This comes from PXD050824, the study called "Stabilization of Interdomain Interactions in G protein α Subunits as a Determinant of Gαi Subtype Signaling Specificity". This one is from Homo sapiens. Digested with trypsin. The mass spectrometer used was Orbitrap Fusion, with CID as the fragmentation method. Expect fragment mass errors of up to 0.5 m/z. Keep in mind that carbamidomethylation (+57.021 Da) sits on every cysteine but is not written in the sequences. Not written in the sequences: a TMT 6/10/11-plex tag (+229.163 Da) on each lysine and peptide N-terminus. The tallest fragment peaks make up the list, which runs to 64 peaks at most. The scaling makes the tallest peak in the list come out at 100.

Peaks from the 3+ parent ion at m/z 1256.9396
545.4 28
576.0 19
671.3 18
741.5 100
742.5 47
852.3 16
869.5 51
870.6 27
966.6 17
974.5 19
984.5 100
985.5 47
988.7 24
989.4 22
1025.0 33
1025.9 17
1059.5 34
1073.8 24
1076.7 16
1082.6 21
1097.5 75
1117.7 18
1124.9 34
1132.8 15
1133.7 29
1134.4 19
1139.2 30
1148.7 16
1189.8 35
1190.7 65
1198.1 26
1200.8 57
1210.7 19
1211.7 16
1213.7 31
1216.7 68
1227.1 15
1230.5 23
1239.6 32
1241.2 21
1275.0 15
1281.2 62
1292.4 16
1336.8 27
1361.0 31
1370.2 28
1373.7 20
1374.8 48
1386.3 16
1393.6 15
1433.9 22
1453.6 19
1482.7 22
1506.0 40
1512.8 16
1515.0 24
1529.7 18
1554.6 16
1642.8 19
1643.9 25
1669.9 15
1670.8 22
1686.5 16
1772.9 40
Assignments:
- y4, 545.4
- y6, 741.5
- y6 13C, 742.5
- y7, 869.5
- y7 13C, 870.6
- y8-H2O, 966.6
- y8, 984.5
- y8 13C, 985.5
- b16++, 1025.0
- b17++, 1082.6
- y9, 1097.5
- b19-H2O++, 1189.8
- y10, 1210.7
- y10 13C, 1211.7
- b21++, 1336.8
- y11, 1373.7
- b22++, 1393.6
- b24-H2O++, 1506.0
- b24++, 1515.0
- b12, 1529.7
- b13, 1642.8
ID: MPGQTEDPAELMLENYDTMYLLDQPVLEQR
ID confidence: very likely
Mods: only the fixed ones; Protein: Ribosomal biogenesis protein LAS1L (LAS1L, Q9Y4W2); Protein positions: 655-684; Protein's organism: Homo sapiens; Measured neutral mass: 3767.797 Da; Residues whose order the peaks leave open: M1-M12, E14-Y16, T18-M19, P25-V26, L27-R30